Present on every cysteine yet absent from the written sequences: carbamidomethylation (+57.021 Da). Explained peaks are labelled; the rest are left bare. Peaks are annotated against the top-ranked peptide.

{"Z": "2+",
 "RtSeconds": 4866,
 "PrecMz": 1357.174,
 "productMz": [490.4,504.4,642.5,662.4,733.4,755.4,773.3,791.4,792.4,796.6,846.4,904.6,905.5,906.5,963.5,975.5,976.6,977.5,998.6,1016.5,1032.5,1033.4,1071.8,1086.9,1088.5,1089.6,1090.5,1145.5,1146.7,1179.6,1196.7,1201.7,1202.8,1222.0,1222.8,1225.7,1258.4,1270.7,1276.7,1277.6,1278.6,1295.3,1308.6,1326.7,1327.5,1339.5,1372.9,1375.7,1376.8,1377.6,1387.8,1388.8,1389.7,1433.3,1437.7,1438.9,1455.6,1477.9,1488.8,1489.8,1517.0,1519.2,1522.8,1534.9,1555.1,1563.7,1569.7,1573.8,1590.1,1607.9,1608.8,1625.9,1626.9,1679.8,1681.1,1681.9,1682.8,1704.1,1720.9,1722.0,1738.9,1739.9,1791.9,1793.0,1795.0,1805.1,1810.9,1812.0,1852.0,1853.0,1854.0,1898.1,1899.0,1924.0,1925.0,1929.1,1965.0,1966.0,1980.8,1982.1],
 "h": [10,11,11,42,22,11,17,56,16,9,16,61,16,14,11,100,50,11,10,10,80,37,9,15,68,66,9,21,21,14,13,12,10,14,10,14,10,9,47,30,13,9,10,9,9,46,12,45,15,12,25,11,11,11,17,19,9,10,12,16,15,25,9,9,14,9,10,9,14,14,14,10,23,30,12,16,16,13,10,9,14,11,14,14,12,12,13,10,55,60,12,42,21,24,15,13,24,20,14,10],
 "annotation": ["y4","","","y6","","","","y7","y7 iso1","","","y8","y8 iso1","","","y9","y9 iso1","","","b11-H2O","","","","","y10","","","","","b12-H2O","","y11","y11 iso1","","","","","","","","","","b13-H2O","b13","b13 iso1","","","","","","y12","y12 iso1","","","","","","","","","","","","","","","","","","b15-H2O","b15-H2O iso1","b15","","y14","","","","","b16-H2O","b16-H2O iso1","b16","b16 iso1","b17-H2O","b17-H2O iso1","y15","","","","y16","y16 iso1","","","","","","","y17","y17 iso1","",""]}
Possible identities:
* ASTLASFALGDYEWILALEGDDLSR (0.99)
Theoretical neutral mass: 2712.3283 Da; Matched intensity: 42%; Bonds covered: 12 of 24; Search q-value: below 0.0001

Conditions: The sample is from Cutibacterium granulosum DSM 20700. Protein cleavage by trypsin. Spectra were acquired by CID fragmentation; the instrument was Orbitrap Fusion Lumos. Low-resolution MS/MS; allow 0.5 m/z on fragment masses.